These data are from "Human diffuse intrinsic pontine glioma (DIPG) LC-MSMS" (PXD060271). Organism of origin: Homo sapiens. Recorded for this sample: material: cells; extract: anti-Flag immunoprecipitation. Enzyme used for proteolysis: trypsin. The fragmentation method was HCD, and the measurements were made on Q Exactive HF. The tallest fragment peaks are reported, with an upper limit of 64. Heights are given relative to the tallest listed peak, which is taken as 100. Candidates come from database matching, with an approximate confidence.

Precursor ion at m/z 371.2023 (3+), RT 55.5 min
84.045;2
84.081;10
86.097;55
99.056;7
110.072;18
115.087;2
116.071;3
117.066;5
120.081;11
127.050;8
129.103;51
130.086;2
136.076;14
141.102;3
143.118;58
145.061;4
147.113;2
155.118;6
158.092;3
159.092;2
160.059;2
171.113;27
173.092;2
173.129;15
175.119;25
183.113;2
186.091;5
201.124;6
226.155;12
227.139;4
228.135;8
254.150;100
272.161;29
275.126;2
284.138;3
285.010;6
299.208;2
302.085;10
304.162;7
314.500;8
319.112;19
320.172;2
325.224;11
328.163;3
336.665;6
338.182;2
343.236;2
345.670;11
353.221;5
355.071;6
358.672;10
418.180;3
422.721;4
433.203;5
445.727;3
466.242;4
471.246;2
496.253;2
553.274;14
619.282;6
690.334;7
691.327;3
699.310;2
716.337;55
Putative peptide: GLPKPWEER
Certainty: 0.99
Formula: C51H78N14O14; Calculated monoisotopic mass: 1110.5822 Da; Precursor mass error: +2.6 ppm; Backbone bonds with an ion: 7 of 8; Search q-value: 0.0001; Organism: Homo sapiens; Measured neutral mass: 1110.585 Da; Order not fixed by the main ion series: G1-L2
Peak identities:
- imm(E-18), 84.045
- imm(K-17), 84.081
- imm(L/I), 86.097
- a2, 143.118
- y1-17, 158.092
- imm(W), 159.092
- b2, 171.113
- y1, 175.119
- y2, 304.162
- y7^3, 314.500
- y5^2, 358.672
- y6^2, 422.721
- y3, 433.203
- y7^2, 471.246
- y4, 619.282
- y5-17, 699.310
- y5, 716.337